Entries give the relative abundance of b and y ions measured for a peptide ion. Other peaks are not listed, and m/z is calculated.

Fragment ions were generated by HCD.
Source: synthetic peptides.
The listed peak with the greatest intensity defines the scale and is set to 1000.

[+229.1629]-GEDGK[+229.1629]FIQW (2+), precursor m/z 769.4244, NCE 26
```
205.097=10 y1
333.156=20 y2
416.234=40 b2
473.274=30 b5++
531.261=250 b3
546.808=100 b6++
603.350=230 b7++
667.379=1000 b8++
945.541=20 b5
950.566=20 y5
1007.588=290 y6
1122.615=40 y7
1205.693=50 b7
1251.657=10 y8
```

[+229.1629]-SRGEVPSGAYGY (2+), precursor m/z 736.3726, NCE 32
```
182.081=160 y1
239.103=220 y2
402.166=110 y3
428.248=70 b6++
471.764=80 b7++
473.303=30 b2
500.275=420 b8++
530.325=10 b3
535.793=1000 b9++
617.325=670 b10++
645.836=550 b11++
659.367=280 b4
714.309=180 y7
758.436=270 b5
813.378=20 y8
942.521=60 b7
999.542=180 b8
1070.579=540 b9
1155.543=10 y11
1233.642=80 b10
1290.664=50 b11
```

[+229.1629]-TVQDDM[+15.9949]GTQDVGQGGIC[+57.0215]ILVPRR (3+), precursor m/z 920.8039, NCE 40
```
175.119=820 y1
214.640=50 y3++
264.174=20 y4++
320.716=20 y5++
331.218=540 b1
377.258=30 y6++
428.273=330 y3
430.286=510 b2
457.274=50 y7++
527.341=100 y4
542.326=30 y9++
558.345=400 b3
570.837=60 y10++
634.866=30 y11++
640.425=90 y5
663.377=100 y12++
673.372=500 b4
712.911=480 y13++
753.509=50 y6
788.399=1000 b5
834.454=40 y15++
884.978=40 y16++
913.540=130 y7
935.434=100 b6
992.456=60 b7
1093.503=40 b8
1140.667=80 y10
1268.726=60 y11
1325.747=60 y12
1336.589=50 b10
```

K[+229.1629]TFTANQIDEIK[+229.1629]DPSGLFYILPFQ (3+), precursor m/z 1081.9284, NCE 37
```
147.076=678 y1
294.145=621 y2
391.198=1000 y3
459.313=69 b2
504.282=172 y4
510.787=138 b7++
606.381=138 b3
707.429=80 b4
778.466=195 b5
892.509=115 b6
924.535=161 b12++
982.049=816 b13++
1020.568=80 b7
1074.091=103 b15++
1102.602=103 b16++
1159.144=115 b17++
1232.678=207 b18++
1248.679=184 b9
1314.210=138 b19++
1370.752=69 b20++
```

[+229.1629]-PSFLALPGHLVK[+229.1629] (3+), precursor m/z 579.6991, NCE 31
```
363.247=410 y4++
376.276=370 y1
391.758=60 y5++
414.255=20 b2
440.284=990 y6++
475.344=870 y2
496.826=80 y7++
575.335=480 b9++
588.428=670 y3
631.877=230 b10++
674.407=220 b4
681.411=70 b11++
725.487=90 y4
745.445=850 b5
782.509=180 y5
858.529=1000 b6
879.561=420 y6
992.645=10 y7
1012.603=300 b8
1063.682=10 y8
```

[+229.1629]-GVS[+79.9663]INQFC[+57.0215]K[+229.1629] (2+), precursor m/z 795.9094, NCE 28
```
287.192=740 b1
376.276=780 y1
386.260=1000 b2
536.306=760 y2
553.258=90 b3
666.343=20 b4
683.375=670 y3
780.385=100 b5
811.433=380 y4
908.444=170 b6
925.476=540 y5
1038.560=400 y6
1055.512=40 b7
1205.559=50 y7
1215.543=30 b8
```

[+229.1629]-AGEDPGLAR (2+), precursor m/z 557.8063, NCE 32
```
175.119=60 y1
301.207=30 b1
487.271=40 b3
513.314=1000 y5
602.298=890 b4
756.373=50 b6
757.384=30 y7
814.405=10 y8
869.457=30 b7
940.494=20 b8
```

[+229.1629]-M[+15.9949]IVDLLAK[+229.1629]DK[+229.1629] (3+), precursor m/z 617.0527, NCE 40
```
376.276=1000 y1
377.206=170 b1
424.784=120 y3++
460.302=250 y4++
490.290=100 b2
491.303=370 y2
516.845=200 y5++
573.387=890 y6++
589.358=40 b3
630.900=210 y7++
679.928=50 b8++
680.434=290 y8++
704.385=140 b4
736.976=330 y9++
817.469=50 b5
848.561=190 y3
919.598=330 y4
930.553=30 b6
1032.682=170 y5
1145.766=90 y6
1260.793=150 y7
1359.861=50 y8
1473.875=190 b9
```

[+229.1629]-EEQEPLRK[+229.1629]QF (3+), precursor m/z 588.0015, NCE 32
```
166.086=30 y1
359.213=80 b1
404.256=20 y4++
488.255=150 b2
509.324=1000 y6++
556.301=120 b7++
573.845=40 y7++
616.314=180 b3
637.875=210 y8++
651.403=130 y3
702.396=140 y9++
745.357=760 b4
955.493=20 b6
```

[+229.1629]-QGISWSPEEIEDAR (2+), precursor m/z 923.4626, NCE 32
```
175.119=150 y1
246.156=1000 y2
358.229=240 b1
361.183=100 y3
415.250=210 b2
490.226=30 y4
528.334=270 b3
603.310=110 y5
615.366=200 b4
732.352=90 y6
801.446=150 b5
888.478=310 b6
958.448=170 y8
1045.480=150 y9
1114.573=70 b8
1231.559=80 y10
1243.616=100 b9
1318.591=220 y11
1356.700=40 b10
1431.675=40 y12
1485.742=40 b11
1488.697=170 y13
1600.769=200 b12
1671.806=30 b13
```

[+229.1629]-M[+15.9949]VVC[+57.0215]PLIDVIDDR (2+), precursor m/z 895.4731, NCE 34
```
175.119=630 y1
290.146=1000 y2
377.206=190 b1
405.173=70 y3
476.274=120 b2
518.257=50 y4
575.342=130 b3
617.325=710 y5
707.374=30 y12++
732.352=90 y6
735.373=150 b4
845.436=50 y7
945.510=80 b6
1055.573=440 y9
1173.621=80 b8
1215.604=290 y10
1272.689=20 b9
1314.672=280 y11
1385.773=10 b10
1413.741=200 y12
1500.800=30 b11
1615.827=20 b12
```

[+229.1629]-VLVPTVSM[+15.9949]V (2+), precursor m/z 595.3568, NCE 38
```
265.122=130 y2
329.239=130 b1
352.154=80 y3
442.323=370 b2
541.391=1000 b3
638.444=10 b4
739.492=290 b5
838.560=70 b6
925.592=30 b7
```

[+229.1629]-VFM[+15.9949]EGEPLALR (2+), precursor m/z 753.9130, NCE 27
```
175.119=590 y1
288.203=70 y2
329.239=1000 b1
359.240=60 y3
476.307=230 b2
569.377=950 y5
589.797=20 y10++
623.342=70 b3
698.420=20 y6
752.385=180 b4
755.441=330 y7
884.484=60 y8
938.449=410 b6
1031.519=40 y9
1148.586=50 b8
1178.587=170 y10
1219.623=60 b9
1332.707=70 b10
```

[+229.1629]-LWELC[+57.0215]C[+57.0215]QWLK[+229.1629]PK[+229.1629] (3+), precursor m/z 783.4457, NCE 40
```
343.254=380 b1
376.276=230 y1
415.797=50 y3++
472.339=100 y4++
473.328=1000 y2
529.334=160 b2
565.379=40 y5++
658.376=400 b3
709.423=20 y7++
771.460=210 b4
789.438=30 y8++
830.586=110 y3
845.980=20 y9++
910.502=20 y10++
931.491=110 b5
938.504=50 b10++
943.670=70 y4
1003.541=20 y11++
1091.521=50 b6
1219.580=120 b7
1405.659=50 b8
1518.744=30 b9
```